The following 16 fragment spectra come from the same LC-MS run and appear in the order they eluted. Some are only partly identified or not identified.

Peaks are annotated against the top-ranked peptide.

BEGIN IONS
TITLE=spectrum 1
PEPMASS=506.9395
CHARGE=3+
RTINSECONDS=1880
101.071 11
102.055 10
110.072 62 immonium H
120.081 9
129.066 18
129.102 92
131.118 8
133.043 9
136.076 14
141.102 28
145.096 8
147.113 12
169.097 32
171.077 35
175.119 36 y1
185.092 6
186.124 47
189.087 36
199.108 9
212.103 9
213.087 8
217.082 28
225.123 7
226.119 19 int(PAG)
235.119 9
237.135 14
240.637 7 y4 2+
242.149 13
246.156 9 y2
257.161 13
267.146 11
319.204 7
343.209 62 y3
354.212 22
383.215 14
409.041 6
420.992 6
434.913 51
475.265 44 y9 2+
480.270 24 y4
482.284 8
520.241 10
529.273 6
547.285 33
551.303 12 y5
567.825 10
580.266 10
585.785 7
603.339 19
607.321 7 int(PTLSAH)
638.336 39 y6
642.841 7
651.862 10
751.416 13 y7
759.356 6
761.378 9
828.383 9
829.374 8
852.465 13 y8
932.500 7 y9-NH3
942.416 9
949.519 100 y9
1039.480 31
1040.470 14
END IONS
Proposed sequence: ADPAGRPTLSAHPAR isolated at M+2 [99%]
Theoretical neutral mass: 1515.7906 Da; Backbone bonds with an ion: 9 of 14; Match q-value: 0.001

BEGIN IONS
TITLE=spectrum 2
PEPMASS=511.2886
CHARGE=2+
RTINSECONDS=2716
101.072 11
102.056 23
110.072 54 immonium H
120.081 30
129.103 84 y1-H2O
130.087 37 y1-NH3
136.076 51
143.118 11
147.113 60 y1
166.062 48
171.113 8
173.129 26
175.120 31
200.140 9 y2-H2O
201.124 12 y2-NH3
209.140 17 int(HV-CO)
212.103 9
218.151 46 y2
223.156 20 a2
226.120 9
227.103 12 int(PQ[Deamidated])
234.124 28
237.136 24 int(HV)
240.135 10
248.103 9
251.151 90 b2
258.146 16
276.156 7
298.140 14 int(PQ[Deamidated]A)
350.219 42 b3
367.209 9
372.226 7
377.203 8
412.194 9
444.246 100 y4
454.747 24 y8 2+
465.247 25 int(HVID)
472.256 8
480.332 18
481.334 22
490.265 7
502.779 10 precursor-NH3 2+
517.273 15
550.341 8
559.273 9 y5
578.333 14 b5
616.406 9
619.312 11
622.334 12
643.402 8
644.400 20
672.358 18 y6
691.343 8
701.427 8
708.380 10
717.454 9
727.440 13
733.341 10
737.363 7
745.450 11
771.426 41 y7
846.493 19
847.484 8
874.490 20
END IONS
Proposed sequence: IHVIDPQ[Deamidated]AK [98%]
Theoretical neutral mass: 1020.5604 Da; Mass error: +2.2 ppm; Backbone bonds with an ion: 7 of 8; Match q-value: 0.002

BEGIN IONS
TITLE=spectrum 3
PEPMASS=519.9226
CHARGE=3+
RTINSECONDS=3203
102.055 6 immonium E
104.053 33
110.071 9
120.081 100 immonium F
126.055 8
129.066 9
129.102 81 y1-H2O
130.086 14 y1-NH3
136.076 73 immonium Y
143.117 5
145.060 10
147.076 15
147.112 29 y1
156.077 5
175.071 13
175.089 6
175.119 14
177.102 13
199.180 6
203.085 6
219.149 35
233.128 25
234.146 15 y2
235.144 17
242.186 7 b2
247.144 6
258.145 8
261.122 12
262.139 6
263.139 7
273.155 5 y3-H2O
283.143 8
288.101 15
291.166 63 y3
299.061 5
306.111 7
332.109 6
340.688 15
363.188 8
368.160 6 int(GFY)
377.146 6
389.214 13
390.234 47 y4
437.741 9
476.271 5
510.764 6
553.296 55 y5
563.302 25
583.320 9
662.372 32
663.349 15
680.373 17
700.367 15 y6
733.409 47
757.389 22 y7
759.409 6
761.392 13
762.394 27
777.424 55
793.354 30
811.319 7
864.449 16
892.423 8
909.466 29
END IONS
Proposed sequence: LKENN[Deamidated]GGSGFYVGSK [80%] or LKEN[Deamidated]NGGSGFYVGSK [15%]

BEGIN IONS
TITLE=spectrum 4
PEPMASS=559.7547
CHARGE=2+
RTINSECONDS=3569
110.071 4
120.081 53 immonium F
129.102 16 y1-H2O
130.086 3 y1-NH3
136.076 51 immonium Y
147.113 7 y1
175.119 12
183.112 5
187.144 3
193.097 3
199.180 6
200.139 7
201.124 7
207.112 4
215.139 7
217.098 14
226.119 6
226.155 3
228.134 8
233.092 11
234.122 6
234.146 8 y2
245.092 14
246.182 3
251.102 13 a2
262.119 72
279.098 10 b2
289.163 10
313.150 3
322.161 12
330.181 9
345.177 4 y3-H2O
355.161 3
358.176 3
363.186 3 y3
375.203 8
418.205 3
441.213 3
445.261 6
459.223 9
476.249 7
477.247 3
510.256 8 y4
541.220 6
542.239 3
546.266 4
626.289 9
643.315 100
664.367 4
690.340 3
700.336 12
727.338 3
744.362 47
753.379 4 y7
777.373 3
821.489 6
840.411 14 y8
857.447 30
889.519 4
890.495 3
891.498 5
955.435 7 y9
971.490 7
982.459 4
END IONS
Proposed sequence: YDSGSVFESK [95%]
Theoretical neutral mass: 1117.4928 Da; Mass error: +1.9 ppm; Backbone bonds with an ion: 7 of 9; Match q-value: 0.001

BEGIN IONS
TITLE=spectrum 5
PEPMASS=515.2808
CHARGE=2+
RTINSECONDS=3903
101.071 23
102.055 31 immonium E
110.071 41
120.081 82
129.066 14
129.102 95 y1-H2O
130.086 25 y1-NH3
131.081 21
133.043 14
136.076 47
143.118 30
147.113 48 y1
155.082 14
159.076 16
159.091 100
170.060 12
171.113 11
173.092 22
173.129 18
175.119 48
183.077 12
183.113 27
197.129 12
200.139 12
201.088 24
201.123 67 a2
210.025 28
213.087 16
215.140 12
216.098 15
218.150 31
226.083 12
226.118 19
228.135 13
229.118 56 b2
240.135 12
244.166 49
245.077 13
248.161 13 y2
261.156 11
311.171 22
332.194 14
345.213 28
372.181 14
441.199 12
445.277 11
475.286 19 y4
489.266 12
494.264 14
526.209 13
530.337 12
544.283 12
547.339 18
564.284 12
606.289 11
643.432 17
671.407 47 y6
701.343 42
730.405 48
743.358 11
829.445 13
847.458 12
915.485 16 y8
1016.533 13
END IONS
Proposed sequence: LDEPVNLTK isolated at M+1 [90%]
Theoretical neutral mass: 1027.5550 Da; Backbone bonds with an ion: 6 of 8; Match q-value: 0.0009

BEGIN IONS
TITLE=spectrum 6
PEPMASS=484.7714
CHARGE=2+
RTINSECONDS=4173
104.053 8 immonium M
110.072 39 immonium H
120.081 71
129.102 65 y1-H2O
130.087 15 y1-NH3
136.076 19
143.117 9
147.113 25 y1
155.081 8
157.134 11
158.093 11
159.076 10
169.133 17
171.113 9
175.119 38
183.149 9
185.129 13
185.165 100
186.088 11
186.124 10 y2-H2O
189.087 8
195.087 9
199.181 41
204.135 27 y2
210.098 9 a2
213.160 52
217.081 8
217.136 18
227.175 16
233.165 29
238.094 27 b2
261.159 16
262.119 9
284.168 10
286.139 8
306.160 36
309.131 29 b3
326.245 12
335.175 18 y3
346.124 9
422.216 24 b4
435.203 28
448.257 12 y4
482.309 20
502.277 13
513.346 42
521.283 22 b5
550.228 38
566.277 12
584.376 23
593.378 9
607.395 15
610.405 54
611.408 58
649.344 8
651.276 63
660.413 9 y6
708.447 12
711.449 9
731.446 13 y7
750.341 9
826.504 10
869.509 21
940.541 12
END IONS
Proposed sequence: [Carbamyl]-GHAIVLMGK [80%] or something else [20%]

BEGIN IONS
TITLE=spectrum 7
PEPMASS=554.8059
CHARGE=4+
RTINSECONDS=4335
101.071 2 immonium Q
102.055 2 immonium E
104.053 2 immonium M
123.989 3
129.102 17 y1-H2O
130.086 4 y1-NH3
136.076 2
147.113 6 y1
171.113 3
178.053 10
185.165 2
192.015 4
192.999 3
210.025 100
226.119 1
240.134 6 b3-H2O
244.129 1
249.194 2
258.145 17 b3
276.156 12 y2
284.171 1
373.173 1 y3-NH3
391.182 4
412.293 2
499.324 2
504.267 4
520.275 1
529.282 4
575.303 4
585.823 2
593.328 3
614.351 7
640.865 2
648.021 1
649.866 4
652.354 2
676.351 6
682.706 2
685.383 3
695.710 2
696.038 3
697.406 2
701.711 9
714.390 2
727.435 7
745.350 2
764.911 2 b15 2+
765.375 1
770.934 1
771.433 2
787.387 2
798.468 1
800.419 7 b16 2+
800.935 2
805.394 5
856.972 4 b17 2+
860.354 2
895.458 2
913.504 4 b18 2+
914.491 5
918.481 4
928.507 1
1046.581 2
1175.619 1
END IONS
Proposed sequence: LSGGLMKIAEASEQLAILNEK isolated at M+1 [35%] or KVATDVAQNVAPYLEEARLK isolated at M+1 [15%] or something else [50%]

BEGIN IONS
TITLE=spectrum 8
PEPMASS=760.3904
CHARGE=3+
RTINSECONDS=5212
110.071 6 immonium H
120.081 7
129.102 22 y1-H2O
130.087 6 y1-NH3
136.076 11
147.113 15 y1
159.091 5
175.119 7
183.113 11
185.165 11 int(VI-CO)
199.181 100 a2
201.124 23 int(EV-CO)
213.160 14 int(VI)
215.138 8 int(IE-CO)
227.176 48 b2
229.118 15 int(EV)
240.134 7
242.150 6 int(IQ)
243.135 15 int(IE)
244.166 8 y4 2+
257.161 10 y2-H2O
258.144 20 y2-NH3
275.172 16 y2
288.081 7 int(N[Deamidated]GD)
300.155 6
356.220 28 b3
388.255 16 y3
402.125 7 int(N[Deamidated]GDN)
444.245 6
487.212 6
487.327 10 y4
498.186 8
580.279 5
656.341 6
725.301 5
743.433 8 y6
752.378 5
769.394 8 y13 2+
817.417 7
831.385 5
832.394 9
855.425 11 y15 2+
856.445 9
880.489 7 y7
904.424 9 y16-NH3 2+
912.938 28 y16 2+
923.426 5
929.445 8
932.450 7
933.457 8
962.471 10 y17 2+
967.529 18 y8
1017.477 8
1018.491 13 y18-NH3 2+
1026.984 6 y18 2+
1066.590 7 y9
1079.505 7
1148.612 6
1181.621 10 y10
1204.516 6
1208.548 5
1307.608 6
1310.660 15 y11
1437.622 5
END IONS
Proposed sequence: IIEVN[Deamidated]GDNIEDVSHQQVIQK [98%]
Theoretical neutral mass: 2278.1441 Da; Mass error: +2.3 ppm; Backbone bonds with an ion: 15 of 19; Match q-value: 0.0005

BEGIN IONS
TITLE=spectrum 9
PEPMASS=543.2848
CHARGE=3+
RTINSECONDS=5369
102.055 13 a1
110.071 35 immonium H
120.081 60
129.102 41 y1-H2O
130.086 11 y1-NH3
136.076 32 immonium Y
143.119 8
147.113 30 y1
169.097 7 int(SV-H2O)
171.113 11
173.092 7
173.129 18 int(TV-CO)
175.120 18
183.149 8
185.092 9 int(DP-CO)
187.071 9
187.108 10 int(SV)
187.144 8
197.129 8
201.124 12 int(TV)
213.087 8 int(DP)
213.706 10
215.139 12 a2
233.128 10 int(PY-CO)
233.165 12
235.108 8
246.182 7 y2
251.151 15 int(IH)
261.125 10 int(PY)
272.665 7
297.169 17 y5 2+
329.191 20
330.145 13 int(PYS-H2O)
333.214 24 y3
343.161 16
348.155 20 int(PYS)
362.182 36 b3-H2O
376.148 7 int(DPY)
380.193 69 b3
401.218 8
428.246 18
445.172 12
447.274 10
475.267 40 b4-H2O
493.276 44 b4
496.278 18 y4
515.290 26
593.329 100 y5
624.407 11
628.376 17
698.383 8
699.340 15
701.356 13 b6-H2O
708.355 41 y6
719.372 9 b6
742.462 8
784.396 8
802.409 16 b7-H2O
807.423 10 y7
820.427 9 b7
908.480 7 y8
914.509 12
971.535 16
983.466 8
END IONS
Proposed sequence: EIHLPETVDPYSVK isolated at M+1 [99%]
Theoretical neutral mass: 1625.8301 Da; Backbone bonds with an ion: 10 of 13; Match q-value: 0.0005

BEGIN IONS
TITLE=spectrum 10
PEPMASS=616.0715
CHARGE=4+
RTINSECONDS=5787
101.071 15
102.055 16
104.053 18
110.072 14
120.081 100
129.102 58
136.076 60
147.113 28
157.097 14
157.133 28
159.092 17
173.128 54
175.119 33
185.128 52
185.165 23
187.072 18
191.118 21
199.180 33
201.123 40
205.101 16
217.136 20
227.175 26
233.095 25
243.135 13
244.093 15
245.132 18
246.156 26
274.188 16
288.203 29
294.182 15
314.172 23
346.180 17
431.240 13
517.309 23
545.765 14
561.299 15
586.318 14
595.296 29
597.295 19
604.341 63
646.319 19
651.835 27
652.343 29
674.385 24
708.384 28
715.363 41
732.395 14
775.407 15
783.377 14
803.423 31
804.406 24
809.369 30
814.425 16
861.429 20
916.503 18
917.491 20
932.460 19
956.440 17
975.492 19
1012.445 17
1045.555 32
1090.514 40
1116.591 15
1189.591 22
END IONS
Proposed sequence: none found

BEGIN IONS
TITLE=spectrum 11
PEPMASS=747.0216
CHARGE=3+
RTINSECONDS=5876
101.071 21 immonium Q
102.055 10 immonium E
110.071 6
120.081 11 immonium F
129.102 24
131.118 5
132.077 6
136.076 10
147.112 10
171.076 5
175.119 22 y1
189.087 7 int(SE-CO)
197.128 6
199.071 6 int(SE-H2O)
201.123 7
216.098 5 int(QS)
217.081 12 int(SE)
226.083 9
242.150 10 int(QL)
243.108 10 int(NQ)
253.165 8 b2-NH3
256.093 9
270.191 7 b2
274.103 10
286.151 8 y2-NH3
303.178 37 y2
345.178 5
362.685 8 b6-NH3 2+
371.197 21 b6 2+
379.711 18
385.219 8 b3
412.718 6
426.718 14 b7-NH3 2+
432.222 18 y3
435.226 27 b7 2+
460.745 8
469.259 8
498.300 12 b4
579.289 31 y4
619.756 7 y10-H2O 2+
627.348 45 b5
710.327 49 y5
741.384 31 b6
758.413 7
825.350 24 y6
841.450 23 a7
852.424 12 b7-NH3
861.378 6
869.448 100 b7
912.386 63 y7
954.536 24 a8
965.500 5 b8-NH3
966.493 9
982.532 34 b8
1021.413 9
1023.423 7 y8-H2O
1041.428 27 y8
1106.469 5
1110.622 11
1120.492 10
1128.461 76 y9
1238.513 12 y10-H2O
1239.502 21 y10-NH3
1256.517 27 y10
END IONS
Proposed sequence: IRDLENQLQSESDMFEQR isolated at M+1 [99%]
Theoretical neutral mass: 2237.0383 Da; Backbone bonds with an ion: 16 of 17; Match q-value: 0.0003

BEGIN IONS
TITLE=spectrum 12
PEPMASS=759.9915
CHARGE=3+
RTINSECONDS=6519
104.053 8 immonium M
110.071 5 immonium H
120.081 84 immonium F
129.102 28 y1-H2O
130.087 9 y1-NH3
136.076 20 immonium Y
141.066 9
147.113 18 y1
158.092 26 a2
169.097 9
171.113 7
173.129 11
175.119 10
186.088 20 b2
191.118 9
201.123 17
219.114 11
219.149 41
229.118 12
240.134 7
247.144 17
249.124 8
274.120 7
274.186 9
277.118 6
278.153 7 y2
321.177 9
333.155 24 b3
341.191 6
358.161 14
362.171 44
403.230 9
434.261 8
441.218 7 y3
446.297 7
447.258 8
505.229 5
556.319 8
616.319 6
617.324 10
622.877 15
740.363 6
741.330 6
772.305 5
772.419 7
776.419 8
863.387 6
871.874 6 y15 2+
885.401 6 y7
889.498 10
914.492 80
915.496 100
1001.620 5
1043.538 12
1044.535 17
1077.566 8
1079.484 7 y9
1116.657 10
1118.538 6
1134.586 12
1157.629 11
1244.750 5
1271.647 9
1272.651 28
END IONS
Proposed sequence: NAFAMFDADNTGHISEDYMK isolated at M+1 [90%]
Theoretical neutral mass: 2275.9514 Da; Backbone bonds with an ion: 8 of 19; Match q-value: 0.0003

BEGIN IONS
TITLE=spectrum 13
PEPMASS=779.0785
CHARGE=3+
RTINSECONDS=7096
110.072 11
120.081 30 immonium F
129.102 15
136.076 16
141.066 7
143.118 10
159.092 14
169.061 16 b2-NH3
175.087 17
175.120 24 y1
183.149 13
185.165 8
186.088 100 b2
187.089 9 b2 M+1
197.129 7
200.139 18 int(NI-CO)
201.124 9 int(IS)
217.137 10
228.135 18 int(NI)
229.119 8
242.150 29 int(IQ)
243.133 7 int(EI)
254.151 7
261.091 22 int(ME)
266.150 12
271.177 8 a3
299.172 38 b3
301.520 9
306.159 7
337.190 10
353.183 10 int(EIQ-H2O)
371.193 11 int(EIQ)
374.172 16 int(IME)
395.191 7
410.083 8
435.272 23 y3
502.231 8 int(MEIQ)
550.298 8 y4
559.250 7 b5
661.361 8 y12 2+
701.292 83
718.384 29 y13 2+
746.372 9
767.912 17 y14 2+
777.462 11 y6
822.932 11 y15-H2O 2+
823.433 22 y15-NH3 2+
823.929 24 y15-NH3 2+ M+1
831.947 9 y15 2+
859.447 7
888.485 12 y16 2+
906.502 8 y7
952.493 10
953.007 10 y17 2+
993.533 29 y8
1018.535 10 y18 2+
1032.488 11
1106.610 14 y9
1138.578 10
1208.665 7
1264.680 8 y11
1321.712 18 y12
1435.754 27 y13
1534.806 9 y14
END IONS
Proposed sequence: ANIMEIQVNGGTISEKVDFIR isolated at M+1 [99%]
Theoretical neutral mass: 2333.2049 Da; Backbone bonds with an ion: 16 of 20; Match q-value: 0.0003

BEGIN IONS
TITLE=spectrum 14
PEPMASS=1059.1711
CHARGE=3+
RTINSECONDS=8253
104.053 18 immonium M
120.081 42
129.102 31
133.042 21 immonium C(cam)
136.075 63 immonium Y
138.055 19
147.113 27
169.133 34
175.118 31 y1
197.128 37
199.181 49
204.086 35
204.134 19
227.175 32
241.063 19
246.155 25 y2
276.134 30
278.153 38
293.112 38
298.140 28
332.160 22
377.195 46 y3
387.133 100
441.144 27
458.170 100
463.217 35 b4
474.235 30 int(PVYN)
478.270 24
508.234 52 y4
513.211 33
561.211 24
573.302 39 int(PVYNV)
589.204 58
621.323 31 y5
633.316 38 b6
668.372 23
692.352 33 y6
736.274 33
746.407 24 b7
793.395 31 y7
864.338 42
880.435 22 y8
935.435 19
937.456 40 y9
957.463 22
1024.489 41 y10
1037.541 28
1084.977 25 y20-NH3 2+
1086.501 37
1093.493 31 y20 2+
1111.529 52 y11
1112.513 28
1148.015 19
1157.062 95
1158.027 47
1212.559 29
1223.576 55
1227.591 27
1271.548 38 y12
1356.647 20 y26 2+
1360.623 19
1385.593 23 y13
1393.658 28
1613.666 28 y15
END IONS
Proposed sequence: AVYELGLSGVPVYNVNNNC[Carbamidomethyl]SSGSTALMMAR isolated at M+1 [98%]
Theoretical neutral mass: 3173.4944 Da; Backbone bonds with an ion: 18 of 29; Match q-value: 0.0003

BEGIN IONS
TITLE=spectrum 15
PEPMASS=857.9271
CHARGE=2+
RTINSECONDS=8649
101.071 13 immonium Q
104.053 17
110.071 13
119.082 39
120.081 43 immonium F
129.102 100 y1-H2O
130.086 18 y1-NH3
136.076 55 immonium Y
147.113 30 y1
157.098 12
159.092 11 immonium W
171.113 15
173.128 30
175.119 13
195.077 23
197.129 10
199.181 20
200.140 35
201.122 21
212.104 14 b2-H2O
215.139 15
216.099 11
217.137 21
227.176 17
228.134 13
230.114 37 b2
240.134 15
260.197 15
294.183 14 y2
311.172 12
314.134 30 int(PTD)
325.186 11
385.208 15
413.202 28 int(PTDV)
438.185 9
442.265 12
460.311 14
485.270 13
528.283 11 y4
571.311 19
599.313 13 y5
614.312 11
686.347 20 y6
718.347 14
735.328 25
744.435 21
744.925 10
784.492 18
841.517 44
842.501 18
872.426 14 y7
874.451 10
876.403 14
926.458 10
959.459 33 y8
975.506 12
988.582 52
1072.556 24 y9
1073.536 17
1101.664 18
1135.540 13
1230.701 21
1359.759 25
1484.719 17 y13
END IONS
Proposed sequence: TQPTDVLSWSAAYFK isolated at M+1 [99%]
Theoretical neutral mass: 1712.8410 Da; Backbone bonds with an ion: 9 of 14; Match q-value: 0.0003

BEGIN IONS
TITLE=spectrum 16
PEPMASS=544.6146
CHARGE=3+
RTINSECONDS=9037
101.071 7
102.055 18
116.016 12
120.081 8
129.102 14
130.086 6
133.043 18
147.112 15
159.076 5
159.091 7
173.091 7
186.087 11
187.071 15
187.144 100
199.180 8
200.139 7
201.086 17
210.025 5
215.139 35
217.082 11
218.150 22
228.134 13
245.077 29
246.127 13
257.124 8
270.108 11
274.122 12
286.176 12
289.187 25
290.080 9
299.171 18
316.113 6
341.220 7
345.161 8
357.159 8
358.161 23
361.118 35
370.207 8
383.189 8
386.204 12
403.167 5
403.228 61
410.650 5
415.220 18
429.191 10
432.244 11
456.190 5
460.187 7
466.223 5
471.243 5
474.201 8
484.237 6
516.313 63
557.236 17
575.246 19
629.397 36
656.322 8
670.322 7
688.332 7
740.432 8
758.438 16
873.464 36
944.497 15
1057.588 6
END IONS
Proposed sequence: not identified

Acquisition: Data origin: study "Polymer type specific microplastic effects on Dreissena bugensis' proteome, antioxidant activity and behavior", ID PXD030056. This sample is of Dreissena rostriformis bugensis origin. Quagga mussels (Dreissena bugensis) were exposed for nine days to microplastic particles of polyamide, polyethylene terephthalate, polystyrene or polylactic acid, or to ground mussel shell as a natural particle control. Behaviour, antioxidant enzyme activity and the digestive gland proteome were compared between exposure groups. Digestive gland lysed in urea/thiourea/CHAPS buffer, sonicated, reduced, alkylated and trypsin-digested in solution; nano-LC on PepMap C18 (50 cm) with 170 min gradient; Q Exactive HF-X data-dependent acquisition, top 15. Sample details: material: digestive gland. Digested with trypsin. Data were collected on Q Exactive HF-X.